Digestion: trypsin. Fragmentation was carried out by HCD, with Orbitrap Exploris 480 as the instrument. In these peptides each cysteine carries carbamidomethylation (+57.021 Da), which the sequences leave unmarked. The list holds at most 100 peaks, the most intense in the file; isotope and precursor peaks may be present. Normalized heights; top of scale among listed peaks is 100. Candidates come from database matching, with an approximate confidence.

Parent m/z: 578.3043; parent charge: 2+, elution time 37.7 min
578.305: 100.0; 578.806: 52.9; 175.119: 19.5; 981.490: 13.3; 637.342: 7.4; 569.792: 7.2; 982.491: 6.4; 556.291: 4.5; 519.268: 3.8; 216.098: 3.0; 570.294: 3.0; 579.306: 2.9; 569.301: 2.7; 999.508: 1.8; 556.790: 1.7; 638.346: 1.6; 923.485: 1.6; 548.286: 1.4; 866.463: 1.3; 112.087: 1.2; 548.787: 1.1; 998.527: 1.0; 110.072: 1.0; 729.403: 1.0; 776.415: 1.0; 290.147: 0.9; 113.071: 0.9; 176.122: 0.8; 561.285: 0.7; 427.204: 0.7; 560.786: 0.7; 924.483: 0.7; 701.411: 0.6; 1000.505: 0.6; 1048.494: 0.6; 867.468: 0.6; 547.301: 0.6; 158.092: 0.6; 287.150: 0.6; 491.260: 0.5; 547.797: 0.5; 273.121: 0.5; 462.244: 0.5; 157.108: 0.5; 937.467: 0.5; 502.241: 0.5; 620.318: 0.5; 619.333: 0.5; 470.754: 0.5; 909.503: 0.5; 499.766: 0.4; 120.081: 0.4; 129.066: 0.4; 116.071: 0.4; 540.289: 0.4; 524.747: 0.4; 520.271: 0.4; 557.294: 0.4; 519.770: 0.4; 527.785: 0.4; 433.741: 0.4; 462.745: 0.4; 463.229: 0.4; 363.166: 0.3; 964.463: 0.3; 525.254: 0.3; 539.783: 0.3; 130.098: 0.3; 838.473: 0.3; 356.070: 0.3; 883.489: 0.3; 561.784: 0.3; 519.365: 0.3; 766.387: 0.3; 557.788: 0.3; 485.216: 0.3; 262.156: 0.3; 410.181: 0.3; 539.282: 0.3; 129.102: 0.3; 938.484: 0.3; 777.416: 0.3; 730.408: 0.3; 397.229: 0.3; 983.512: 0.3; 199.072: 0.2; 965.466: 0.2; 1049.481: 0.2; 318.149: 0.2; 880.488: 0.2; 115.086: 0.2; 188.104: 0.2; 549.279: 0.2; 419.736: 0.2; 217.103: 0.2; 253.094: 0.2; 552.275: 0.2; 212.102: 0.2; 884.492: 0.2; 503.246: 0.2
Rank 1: TNFRPLHDR [99%]
Formula: C50H78N18O14; Monoisotopic mass: 1154.5945 Da; Precursor error: -0.4 ppm; Explained intensity: 90%; Bonds covered: 8 of 8; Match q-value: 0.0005; From protein: Co-chaperonin GroES (groES, B5ZRD7); Position in protein: 4-12; Species: Rhizobium leguminosarum; Precursor neutral mass: 1154.594 Da; Termini: one end was not made by the enzyme; Residues the ladder does not order: none
Assigned peaks:
m/z 578.305: p(2+)
m/z 578.806: p(2+) iso1
m/z 175.119: y1
m/z 981.490: b8
m/z 637.342: y5
m/z 569.792: p-17(2+)
m/z 982.491: b8 iso1
m/z 519.268: b4
m/z 216.098: b2
m/z 570.294: p-17(2+) iso1
m/z 579.306: p(2+) iso2
m/z 569.301: p-18(2+)
m/z 638.346: y5 iso1
m/z 923.485: y7-17
m/z 866.463: b7
m/z 112.087: Imm-R-17
m/z 110.072: Imm-H
m/z 729.403: b6
m/z 776.415: y6-17
m/z 290.147: y2
m/z 176.122: y1 iso1
m/z 427.204: y3
m/z 924.483: y7-17 iso1
m/z 701.411: a6
m/z 867.468: b7 iso1
m/z 158.092: y1-17
m/z 273.121: y2-17
m/z 462.244: y7-17(2+)
m/z 157.108: y1-18
m/z 502.241: b4-17
m/z 620.318: y5-17
m/z 619.333: y5-18
m/z 120.081: Imm-F
m/z 540.289: y4
m/z 520.271: b4 iso1
m/z 527.785: y8(2+)
m/z 462.745: y7-17(2+) iso1
m/z 463.229: internal-PLHD
m/z 363.166: b3
m/z 964.463: b8-17
m/z 838.473: a7
m/z 410.181: y3-17
m/z 777.416: y6-17 iso1
m/z 730.408: b6 iso1
m/z 397.229: y6(2+)
m/z 199.072: b2-17
m/z 965.466: b8-17 iso1
m/z 188.104: a2
m/z 217.103: b2 iso1
m/z 253.094: internal-HD
m/z 503.246: b4-17 iso1